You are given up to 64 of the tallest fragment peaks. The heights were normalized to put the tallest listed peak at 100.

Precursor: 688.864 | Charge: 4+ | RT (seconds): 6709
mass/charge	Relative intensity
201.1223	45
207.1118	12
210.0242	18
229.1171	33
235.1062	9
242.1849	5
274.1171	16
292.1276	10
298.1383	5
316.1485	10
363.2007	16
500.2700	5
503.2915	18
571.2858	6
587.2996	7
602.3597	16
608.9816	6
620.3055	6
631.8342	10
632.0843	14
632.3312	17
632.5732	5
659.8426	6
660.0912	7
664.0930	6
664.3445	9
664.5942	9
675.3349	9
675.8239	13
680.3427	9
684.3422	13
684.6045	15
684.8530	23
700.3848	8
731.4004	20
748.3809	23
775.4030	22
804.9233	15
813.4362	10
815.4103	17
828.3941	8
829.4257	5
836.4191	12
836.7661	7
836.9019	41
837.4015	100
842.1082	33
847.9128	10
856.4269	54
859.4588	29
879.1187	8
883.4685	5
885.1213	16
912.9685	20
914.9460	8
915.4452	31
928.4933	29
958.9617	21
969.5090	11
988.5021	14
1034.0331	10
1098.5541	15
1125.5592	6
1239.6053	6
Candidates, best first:
#1 VESLKEELICLKQNHEQEVNTLR - 50%
#2 VESLKEELLCLKQNHEQEVNTLR - 50%
Mass alone cannot separate the I and L versions.
Peak annotations for the first candidate: 201.1223: a2 | 229.1171: b2 | 242.1849: int(LK) | 298.1383: b3-18 | 316.1485: b3 | 500.2700: int(LKEE) | 503.2915: y4 | 571.2858: y14^3+ | 602.3597: y5 | 608.9816: y15^3+ | 620.3055: y10^2+ | 631.8342: y21^4+ | 632.0843: y21^4+ 13C | 632.3312: y21^4+ 13C2 | 664.0930: y22^4+ | 664.3445: y22^4+ 13C | 664.5942: y22^4+ 13C2 | 675.3349: y11-18^2+ | 675.8239: y11-17^2+ | 684.6045: p-17^4+ | 684.8530: p-17^4+ 13C | 731.4004: y6 | 748.3809: y12^2+ | 775.4030: y19^3+ | 804.9233: y13^2+ | 815.4103: b7 | 842.1082: y21^3+ | 847.9128: y14-17^2+ | 856.4269: y14^2+ | 859.4588: y7 | 885.1213: y22^3+ | 912.9685: y15^2+ | 928.4933: b8 | 969.5090: y16^2+ | 988.5021: y8 | 1034.0331: y17^2+ | 1098.5541: y18^2+ | 1125.5592: y9 | 1239.6053: y10

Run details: Species in the dataset: Homo sapiens and Mus musculus. Digestion of the proteins employed trypsin. Run on Q Exactive.